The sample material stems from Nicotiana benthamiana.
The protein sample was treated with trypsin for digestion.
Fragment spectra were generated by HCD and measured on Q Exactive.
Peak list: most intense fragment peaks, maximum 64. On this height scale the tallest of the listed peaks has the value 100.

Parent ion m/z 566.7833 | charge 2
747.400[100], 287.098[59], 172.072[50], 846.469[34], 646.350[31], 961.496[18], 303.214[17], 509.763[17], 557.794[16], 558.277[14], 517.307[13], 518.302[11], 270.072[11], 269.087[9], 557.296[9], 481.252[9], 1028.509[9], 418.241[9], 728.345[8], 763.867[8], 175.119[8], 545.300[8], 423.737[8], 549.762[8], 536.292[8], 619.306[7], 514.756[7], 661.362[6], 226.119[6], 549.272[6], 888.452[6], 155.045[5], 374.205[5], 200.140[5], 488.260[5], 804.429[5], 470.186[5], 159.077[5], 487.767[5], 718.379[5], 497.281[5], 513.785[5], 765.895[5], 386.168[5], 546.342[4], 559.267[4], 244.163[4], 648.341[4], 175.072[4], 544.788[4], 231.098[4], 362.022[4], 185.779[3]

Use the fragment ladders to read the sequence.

The uncharged mass of the precursor at m/z 566.7833 (2+) is 1131.552 Da.

The y series is read from the C-terminus and starts from water plus a proton (19.018):
y2 303.214: +284.196 = a gap, perhaps K + R
y3 418.241: +115.027 = D
y4 517.307: +99.066 = V
y5 646.350: +129.043 = E
y6 747.400: +101.050 = T
y7 846.469: +99.069 = V
y8 961.496: +115.027 = D
The whole peptide (MH+) lies 171.06 above the last y ion, matching a gap, perhaps G + N

b ladder, starting at 1.007 for a proton, read from the N-terminus:
b2 172.072: +171.065 = a gap, perhaps G + N
b3 287.098: +115.026 = D
b4 386.168: +99.070 = V

These singly charged ions give only part of the sequence: (171.065 Da)DVTEVD(284.196 Da).

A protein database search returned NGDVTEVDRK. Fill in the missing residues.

171.065 = NG (calculated 171.064)
284.196 = RK (calculated 284.196)
Its calculated mass is 1131.552 Da, and the precursor gives 1131.552.

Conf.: 0.99
Labelled peaks:
y2 303.21
y3 418.24
y4 517.31
y5 646.35
y6 747.40
y6++ 374.21
y7 846.47
y7++ 423.74
y8 961.50
y8++ 481.25
y9++ 509.76
b2 172.07
b3 287.10
b4 386.17
b2-NH3 155.05
b3-H2O 269.09
b3-NH3 270.07
b5-NH3 470.19
parent-NH3++ 558.28
int TE 231.10